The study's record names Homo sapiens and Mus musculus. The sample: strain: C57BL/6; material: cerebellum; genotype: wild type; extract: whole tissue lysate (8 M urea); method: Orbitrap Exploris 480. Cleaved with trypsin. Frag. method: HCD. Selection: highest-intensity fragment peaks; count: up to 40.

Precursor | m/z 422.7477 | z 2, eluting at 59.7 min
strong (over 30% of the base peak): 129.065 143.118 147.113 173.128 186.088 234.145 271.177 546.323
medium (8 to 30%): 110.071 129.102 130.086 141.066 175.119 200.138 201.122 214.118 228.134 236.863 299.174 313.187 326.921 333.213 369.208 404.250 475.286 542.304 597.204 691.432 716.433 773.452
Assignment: AGGIAAAVSK (0.99)
PTMs: none | Elemental formula: C36H65N11O12 | Calculated monoisotopic mass: 843.4814 Da | Precursor mass error: -0.7 ppm | Explained intensity: 69% | Bonds covered: 9 of 9 | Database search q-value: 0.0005 | From protein: ADP/ATP translocase 1 (Slc25a4, P48962) | Protein's organism: Mus musculus | Precursor neutral mass: 843.481 Da | Order taken from the database: none
Peak identities: 129.065 (b2), 129.102 (y1-18), 130.086 (y1-17), 147.113 (y1), 186.088 (b3), 214.118 (internal-AAA), 228.134 (internal-GGI), 234.145 (y2), 271.177 (a4), 299.174 (b4), 313.187 (internal-GIAA), 333.213 (y3), 404.250 (y4), 475.286 (y5), 546.323 (y6), 716.433 (y8), 773.452 (y9)